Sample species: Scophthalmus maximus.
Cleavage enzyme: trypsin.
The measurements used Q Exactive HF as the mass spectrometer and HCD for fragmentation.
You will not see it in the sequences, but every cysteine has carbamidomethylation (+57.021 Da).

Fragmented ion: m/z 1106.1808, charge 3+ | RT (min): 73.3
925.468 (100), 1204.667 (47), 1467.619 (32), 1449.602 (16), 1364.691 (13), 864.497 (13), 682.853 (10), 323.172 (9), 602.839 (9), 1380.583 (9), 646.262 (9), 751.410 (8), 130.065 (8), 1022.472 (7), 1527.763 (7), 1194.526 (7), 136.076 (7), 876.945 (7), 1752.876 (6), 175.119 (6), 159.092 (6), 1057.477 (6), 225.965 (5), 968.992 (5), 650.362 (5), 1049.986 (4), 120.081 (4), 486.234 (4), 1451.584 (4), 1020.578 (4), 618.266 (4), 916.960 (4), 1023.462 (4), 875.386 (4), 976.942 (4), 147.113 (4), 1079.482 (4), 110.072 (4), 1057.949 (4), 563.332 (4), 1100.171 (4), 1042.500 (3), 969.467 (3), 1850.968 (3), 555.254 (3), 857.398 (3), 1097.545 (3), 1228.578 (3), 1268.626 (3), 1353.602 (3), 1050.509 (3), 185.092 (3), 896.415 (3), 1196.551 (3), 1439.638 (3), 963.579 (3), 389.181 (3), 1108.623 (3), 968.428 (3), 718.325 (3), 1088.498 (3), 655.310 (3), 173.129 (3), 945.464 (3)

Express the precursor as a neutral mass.
3315.521 Da. Working: subtract the proton mass 1.00728 from the m/z, then multiply by 3.

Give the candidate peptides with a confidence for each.
SIESHTGYFGDWSPPQYCPSGVLTSFQIR (prob. 0.99)

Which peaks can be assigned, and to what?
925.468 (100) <y16²⁺>, 1204.667 (47) <y11>, 1467.619 (32) <b13>, 1449.602 (16) <b13-H2O>, 1364.691 (13) <y12>, 864.497 (13) <y7>, 682.853 (10) <y12²⁺>, 323.172 (9) <PPQ internal>, 602.839 (9) <y11²⁺>, 1380.583 (9) <b12>, 646.262 (9) <PPQYC internal>, 751.410 (8) <y6>, 130.065 (8) <?>, 1022.472 (7) <b9>, 1527.763 (7) <y13>, 1194.526 (7) <?>, 136.076 (7) <imm(Y)>, 876.945 (7) <y15²⁺>, 1752.876 (6) <y15>, 175.119 (6) <y1>, 159.092 (6) <imm(W)>, 1057.477 (6) <?>, 225.965 (5) <?>, 968.992 (5) <y17²⁺>, 650.362 (5) <y5>, 1049.986 (4) <?>, 120.081 (4) <imm(F)>, 486.234 (4) <PPQY internal>, 1451.584 (4) <?>, 1020.578 (4) <y9>, 618.266 (4) <?>, 916.960 (4) <y16-NH3²⁺>, 1023.462 (4) <?>, 875.386 (4) <b8>, 976.942 (4) <?>, 147.113 (4) <?>, 1079.482 (4) <b10>, 110.072 (4) <imm(H)>, 1057.949 (4) <?>, 563.332 (4) <y4>, 1100.171 (4) <prec-H2O³⁺>, 1042.500 (3) <?>, 969.467 (3) <?>, 1850.968 (3) <?>, 555.254 (3) <?>, 857.398 (3) <?>, 1097.545 (3) <?>, 1228.578 (3) <?>, 1268.626 (3) <?>, 1353.602 (3) <?>, 1050.509 (3) <?>, 185.092 (3) <SP internal>, 896.415 (3) <?>, 1196.551 (3) <?>, 1439.638 (3) <?>, 963.579 (3) <?>, 389.181 (3) <PQY internal>, 1108.623 (3) <?>, 968.428 (3) <b17-NH3²⁺>, 718.325 (3) <?>, 1088.498 (3) <?>, 655.310 (3) <b6>, 173.129 (3) <a2>, 945.464 (3) <?>